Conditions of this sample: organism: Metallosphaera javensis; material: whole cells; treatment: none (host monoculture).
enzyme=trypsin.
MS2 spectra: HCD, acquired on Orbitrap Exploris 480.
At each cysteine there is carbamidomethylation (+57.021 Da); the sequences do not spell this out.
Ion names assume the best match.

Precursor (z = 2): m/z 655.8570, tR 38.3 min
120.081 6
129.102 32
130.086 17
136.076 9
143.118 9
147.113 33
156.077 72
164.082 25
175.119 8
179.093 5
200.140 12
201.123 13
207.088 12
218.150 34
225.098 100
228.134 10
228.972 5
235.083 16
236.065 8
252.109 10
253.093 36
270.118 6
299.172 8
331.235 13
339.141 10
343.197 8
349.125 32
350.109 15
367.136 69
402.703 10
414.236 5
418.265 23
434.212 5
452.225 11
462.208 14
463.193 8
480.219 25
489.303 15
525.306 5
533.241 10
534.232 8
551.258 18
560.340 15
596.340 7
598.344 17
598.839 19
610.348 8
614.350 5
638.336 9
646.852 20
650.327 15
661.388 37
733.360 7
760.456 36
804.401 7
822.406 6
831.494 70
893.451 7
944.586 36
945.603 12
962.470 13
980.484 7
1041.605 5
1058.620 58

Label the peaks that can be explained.
147.11 (y(1) +K) | 218.15 (y(2) +A) | 331.24 (y(3) +L) | 418.27 (y(4) +S) | 489.30 (y(5) +A) | 560.34 (y(6) +A) | 661.39 (y(7) +T) | 760.46 (y(8) +V) | 831.49 (y(9) +A) | 944.59 (y(10) +L) | 1058.62 (y(11) +N) | 598.34 (y(12)++ +H) | 253.09 (b(2) +N(deam)H) | 367.14 (b(3) +N) | 480.22 (b(4) +L) | 551.26 (b(5) +A) | 650.33 (b(6) +V) | 822.41 (b(8) +TA) | 893.45 (b(9) +A) | 980.48 (b(10) +S) | 129.10 (y(1)-H2O) | 130.09 (y(1)-NH3) | 200.14 (y(2)-H2O) | 201.12 (y(2)-NH3) | 235.08 (b(2)-H2O) | 236.07 (b(2)-NH3) | 349.13 (b(3)-H2O) | 350.11 (b(3)-NH3) | 462.21 (b(4)-H2O) | 463.19 (b(4)-NH3) | 533.24 (b(5)-H2O) | 534.23 (b(5)-NH3) | 733.36 (b(7)-H2O) | 804.40 (b(8)-H2O) | 402.70 (b(8)-H2O++) | 962.47 (b(10)-H2O) | 225.10 (a(2)) | 339.14 (a(3)) | 452.23 (a(4)) | 646.85 (parent-H2O++) | 228.13 (internal NL) | 252.11 (internal HN) | 299.17 (internal NLA) | 343.20 (internal AVTA)

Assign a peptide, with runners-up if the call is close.
N(deam)HNLAVTAASLAK, firm

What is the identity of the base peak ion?
It is a(2) at m/z 225.098: the first 2 residues (NH), charge 1+, minus CO.

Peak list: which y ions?
y1, y2, y3, y4, y5, y6, y7, y8, y9, y10, y11 and y12.

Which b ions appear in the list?
b2, b3, b4, b5, b6, b8, b9 and b10.

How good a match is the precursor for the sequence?
m/z (calc) = 655.8568; error = +0.3 ppm.